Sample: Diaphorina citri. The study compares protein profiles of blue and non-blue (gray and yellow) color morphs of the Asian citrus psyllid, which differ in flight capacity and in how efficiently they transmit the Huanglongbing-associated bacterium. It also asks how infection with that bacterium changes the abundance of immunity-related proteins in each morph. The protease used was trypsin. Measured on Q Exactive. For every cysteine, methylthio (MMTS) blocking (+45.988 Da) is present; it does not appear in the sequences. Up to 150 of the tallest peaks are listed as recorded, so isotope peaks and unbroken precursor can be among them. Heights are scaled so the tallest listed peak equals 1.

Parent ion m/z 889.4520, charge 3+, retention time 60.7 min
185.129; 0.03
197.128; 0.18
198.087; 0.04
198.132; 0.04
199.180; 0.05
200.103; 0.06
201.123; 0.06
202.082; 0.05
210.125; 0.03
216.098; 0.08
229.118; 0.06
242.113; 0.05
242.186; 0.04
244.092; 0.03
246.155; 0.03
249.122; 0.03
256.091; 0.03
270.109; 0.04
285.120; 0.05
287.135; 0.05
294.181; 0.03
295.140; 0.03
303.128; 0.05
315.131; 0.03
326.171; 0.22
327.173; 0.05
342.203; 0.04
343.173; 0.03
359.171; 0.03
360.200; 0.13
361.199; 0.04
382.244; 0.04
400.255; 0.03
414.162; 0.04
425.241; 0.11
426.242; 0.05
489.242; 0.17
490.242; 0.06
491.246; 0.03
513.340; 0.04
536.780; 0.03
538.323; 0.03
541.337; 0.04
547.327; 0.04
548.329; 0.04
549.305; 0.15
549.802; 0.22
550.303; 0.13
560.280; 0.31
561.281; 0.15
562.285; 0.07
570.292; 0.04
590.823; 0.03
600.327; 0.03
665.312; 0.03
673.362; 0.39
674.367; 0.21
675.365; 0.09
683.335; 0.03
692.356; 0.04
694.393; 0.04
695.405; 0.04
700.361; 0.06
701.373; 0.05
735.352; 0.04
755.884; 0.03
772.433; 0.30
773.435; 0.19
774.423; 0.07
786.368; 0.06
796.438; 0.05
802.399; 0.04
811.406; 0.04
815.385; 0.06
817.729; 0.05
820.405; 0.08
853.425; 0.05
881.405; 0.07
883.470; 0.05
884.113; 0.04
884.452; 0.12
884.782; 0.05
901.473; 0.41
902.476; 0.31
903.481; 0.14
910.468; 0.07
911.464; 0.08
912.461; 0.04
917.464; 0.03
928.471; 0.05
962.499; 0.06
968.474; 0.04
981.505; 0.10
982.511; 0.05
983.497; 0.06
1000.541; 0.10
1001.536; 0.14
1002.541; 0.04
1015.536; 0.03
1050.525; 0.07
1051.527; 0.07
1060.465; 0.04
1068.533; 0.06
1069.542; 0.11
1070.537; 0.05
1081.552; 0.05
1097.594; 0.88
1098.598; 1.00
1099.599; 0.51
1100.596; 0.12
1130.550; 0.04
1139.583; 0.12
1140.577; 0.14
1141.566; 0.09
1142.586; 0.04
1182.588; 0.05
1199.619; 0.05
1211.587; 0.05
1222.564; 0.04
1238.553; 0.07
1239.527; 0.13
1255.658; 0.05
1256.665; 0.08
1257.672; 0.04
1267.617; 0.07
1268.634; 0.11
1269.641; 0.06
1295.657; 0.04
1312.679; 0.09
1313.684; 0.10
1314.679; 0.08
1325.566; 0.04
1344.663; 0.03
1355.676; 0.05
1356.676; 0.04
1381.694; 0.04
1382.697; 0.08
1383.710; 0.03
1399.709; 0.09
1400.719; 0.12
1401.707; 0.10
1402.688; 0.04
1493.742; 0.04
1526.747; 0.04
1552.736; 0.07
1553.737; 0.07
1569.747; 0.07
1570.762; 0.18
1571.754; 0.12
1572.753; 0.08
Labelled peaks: int LA 185.13 | int PV 197.13 | int QS-H2O 198.09 | int PV isotope 198.13 | int AQ 200.10 | int VE-CO 201.12 | int SGG 202.08 | int QS 216.10 | int VE 229.12 | b2+ 242.19 | int EN 244.09 | y2+ 246.16 | int TF 249.12 | int SAQ 287.14 | int SGGT 303.13 | int AEN 315.13 | int PVE 326.17 | int PVE isotope 327.17 | int EVL 342.20 | y3-NH3+ 343.17 | y3+ 360.20 | b4-H2O+ 382.24 | b4+ 400.26 | int PVEV 425.24 | int PVEV isotope 426.24 | y4+ 489.24 | y4+ isotope 490.24 | y4+ 2nd isotope 491.25 | int PVEVL 538.32 | b5+ 547.33 | y10++ 549.31 | y5+ 560.28 | y5+ isotope 561.28 | y5+ 2nd isotope 562.29 | b11++ 570.29 | y11-H2O++ 590.82 | y6+ 673.36 | y6+ isotope 674.37 | y6+ 2nd isotope 675.37 | b6+ 694.39 | y14++ 700.36 | y15-NH3++ 755.88 | y7+ 772.43 | y7+ isotope 773.44 | y8-H2O+ 883.47 | y8-NH3+ 884.45 | y8+ 901.47 | y8+ isotope 902.48 | y8+ 2nd isotope 903.48 | b8+ 910.47 | b8+ isotope 911.46 | b8+ 2nd isotope 912.46 | b9+ 981.51 | b9+ isotope 982.51 | y9-NH3+ 983.50 | y9+ 1000.54 | b10-H2O+ 1050.53 | b10-NH3+ 1051.53 | b10+ 1068.53 | y10+ 1097.59 | y10+ isotope 1098.60 | y10+ 2nd isotope 1099.60 | y10+ 3rd isotope 1100.60 | b11+ 1139.58 | b11+ isotope 1140.58 | y12+ 1255.66 | b12+ 1267.62 | y13-NH3+ 1295.66 | y13+ 1312.68 | y13+ isotope 1313.68 | y13+ 2nd isotope 1314.68 | y14-H2O+ 1381.69 | y14-NH3+ 1382.70 | y14-NH3+ isotope 1383.71 | y14+ 1399.71 | y14+ isotope 1400.72 | b16-NH3+ 1552.74 | b16-NH3+ isotope 1553.74 | b16+ 1569.75
Peptide: KIGTFFTDASAQSGGTPVEVLAENAR
Confidence: 99%
Not ruled out: -
Molecular formula: C116H184N32O40
Calculated mass: 2665.3348 Da
Mass error: -0.2 ppm
Explained intensity: 70%
Backbone bonds with an ion: 20 of 25
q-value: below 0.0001
From protein: Delta-1-pyrroline-5-carboxylate synthase (LOC103511889, A0A3Q0J2Y8)
Taxon: Diaphorina citri
Neutral mass: 2665.334 Da
Order taken from the database: K1-I2, G3-T4, T7-D8, G15-T16, A25-R26